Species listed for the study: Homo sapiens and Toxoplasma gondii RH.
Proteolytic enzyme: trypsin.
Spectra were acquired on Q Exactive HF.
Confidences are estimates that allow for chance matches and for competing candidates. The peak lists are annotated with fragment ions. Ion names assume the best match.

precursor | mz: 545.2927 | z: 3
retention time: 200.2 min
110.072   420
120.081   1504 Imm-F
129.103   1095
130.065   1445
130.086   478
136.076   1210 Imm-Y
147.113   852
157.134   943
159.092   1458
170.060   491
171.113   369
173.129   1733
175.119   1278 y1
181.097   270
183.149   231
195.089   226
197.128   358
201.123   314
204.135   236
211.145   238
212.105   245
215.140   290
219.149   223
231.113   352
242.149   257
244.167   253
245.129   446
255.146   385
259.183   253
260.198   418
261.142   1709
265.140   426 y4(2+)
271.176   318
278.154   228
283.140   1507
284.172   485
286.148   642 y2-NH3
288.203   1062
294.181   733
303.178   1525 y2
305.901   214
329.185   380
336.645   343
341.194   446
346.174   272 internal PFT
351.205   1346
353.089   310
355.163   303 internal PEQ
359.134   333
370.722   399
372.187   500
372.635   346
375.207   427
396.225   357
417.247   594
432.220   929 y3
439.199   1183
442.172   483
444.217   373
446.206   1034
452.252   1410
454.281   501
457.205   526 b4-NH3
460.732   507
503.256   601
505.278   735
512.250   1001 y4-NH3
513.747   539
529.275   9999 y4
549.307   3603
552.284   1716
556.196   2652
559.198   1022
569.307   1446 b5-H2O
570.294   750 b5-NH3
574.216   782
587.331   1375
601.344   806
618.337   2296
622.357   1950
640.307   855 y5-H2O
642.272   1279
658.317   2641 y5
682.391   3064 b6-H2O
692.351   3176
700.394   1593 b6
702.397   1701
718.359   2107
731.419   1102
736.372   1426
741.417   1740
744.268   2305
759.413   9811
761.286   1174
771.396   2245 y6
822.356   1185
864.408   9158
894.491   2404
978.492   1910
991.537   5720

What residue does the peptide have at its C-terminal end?
Arginine [R].

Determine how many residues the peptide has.
The peptide has 13 residues.

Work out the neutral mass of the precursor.
1632.856 Da, calculated as (m/z − 1.00728) × 3.

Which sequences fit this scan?
QPFTILYLEPEQR, confident
Another precursor seems to contribute: QGDTGDWIGTFLGHK/3 at m/z 544.60, with y1 147.113, y2 284.172, y3 341.194, y4 454.281, y5 601.344, y6 702.397, y7 759.413